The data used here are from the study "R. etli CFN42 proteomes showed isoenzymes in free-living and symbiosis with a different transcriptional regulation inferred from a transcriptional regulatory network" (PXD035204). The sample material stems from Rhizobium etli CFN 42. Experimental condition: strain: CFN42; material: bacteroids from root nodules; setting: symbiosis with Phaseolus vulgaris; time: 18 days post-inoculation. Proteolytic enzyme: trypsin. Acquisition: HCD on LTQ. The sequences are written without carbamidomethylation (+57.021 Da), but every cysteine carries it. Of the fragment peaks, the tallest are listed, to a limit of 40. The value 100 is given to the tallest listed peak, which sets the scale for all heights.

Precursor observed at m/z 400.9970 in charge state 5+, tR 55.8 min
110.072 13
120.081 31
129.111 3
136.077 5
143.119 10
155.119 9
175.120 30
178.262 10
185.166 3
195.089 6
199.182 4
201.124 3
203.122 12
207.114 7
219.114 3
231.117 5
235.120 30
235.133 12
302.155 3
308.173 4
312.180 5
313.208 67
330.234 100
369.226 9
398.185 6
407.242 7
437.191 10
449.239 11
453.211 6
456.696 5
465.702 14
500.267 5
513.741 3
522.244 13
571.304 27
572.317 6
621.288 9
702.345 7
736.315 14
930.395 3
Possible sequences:
1. PHYVGSFAVLGHDGDHHR	0.99
Modifications: none
Monoisotopic mass: 1999.9401 Da
Bonds covered: 10 of 17
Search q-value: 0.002
From protein: Monophenol monooxygenase protein (RHE_PD00076, Q8KIL0)
Neutral mass: 1999.949 Da
Order not shown by the fragments: P1-H2, V4-V9, G14-D15
Peak annotations: 175.120 y1 +R, 312.180 y2 +H, 449.239 y3 +H, 621.288 y5 +GD, 736.315 y6 +D, 437.191 y7++ +H, 930.395 y8 +G, 465.702 y8++, 522.244 y9++ +L, 235.120 b2 +PH, 398.185 b3 +Y, 456.696 y8-H2O++, 308.173 LGH internal, 407.242 VLGH internal, 110.072 imm. H, 120.081 imm. F, 136.077 imm. Y